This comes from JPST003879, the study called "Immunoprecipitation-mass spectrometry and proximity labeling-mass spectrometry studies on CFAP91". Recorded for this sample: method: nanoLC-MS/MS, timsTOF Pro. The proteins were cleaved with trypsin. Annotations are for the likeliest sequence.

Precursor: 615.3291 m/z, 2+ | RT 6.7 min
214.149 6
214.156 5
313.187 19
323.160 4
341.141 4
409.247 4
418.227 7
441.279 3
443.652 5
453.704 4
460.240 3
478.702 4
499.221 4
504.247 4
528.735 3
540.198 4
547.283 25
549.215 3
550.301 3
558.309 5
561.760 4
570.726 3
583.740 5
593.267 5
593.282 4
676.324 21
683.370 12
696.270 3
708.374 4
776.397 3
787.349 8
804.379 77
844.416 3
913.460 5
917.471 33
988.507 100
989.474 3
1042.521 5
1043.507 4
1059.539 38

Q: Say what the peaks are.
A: y5 547.283, y6 676.324, y7 804.379, y8 917.471, y9 988.507, y10 1059.539, b3 313.187, b6 683.370, y7-NH3 787.349, y10-NH3 1042.521, a2 214.156

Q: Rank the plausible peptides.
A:
1) [Carbamidomethyl]-LAAIQESGVER (85%)